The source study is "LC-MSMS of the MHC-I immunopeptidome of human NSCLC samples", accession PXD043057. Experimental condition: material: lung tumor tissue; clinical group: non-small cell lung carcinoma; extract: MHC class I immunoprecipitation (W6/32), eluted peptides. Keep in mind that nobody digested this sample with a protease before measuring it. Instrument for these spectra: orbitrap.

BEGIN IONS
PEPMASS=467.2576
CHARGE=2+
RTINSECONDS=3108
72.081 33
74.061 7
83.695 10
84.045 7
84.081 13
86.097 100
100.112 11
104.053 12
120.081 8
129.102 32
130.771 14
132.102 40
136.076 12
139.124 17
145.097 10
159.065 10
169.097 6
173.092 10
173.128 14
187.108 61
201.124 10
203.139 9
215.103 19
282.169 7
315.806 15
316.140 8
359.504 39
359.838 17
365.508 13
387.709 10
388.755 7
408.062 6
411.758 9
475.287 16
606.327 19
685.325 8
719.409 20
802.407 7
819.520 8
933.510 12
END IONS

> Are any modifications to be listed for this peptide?
Modifications to report: none.

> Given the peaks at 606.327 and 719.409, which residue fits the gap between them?
The peaks are 113.082 apart, matching leucine or isoleucine (L/I) with residue mass 113.084.

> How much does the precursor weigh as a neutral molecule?
Evaluating 2 × (m/z − 1.00728) gives 932.501 Da.

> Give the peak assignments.
86.097 immonium L/I; 187.108 a2; 132.102 y1; 72.081 immonium V; 719.409 y6; 215.103 b2; 606.327 y5; 475.287 y4; 84.081 immonium K-NH3; 104.053 immonium M; 933.510 parent; 84.045 immonium Q-NH3; 802.407 b7

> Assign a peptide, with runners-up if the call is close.
DVIMKSQL (prob. 0.98)

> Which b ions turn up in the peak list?
b2 and b7.